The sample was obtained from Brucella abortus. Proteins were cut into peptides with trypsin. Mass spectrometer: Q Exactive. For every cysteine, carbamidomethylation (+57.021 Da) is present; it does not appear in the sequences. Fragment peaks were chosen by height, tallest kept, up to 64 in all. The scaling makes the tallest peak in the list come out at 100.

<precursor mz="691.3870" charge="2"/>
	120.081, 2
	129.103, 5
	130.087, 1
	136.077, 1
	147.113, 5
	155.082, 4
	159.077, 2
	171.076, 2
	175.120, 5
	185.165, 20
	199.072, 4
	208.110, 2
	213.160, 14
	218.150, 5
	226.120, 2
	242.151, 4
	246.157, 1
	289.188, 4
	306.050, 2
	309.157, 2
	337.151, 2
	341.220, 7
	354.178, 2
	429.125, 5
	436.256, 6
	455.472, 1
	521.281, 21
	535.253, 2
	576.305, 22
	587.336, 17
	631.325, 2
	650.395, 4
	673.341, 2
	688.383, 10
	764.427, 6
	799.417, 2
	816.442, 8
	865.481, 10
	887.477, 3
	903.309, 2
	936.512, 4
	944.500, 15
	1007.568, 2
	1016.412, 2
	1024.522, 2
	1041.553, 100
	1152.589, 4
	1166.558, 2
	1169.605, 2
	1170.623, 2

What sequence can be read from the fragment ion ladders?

The precursor at m/z 691.3870 with charge 2+ has a neutral mass of 1380.759 Da.

Beginning at water plus a proton (19.018), read the y ions from the C-terminus:
y1 175.120: +156.102 = R
y2 246.157: +71.037 = A
y? 587.336: +341.179 = a gap that this step does not resolve
y? 688.383: +101.047 = T
y? 816.442: +128.059 = Q
y? 887.477: +71.035 = A
y? 944.500: +57.023 = G
y? 1041.553: +97.053 = P
y? 1169.605: +128.052 = Q
Remaining mass between the last y ion and MH+: 212.16 = possibly L/I + V (order not shown)

We read the b series from the N-terminus, starting from a proton (1.007):
b2 213.160: +212.153 = possibly L/I + V (order not shown)
b3 341.220: +128.060 = Q

From these steps alone: (212.153 Da)QPGAQT(341.179 Da)AR.

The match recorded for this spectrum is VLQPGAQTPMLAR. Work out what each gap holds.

VL accounts for the 212.153 gap (calc. 212.152).
PML accounts for the 341.179 gap (calc. 341.177).
The peptide's calculated mass is 1380.755 Da.

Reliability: 0.99
Fragment assignments:
- 155.082: internal-PG
- 175.120: y1
- 185.165: a2
- 213.160: b2
- 226.120: internal-QP
- 242.151: internal-LQ
- 246.157: y2
- 341.220: b3
- 354.178: internal-QPGA
- 521.281: y10²⁺
- 576.305: y11-H2O²⁺
- 587.336: y5
- 688.383: y6
- 799.417: y7-NH3
- 816.442: y7
- 887.477: y8
- 944.500: y9
- 1024.522: y10-NH3
- 1041.553: y10
- 1152.589: y11-NH3
- 1169.605: y11
Looks chimeric with: ESDDATNTLFAAK/2 at m/z 691.83, with y1 147.113, y2 218.150, y3 289.188, y4 436.256, y7 764.427, y8 865.481, y9 936.512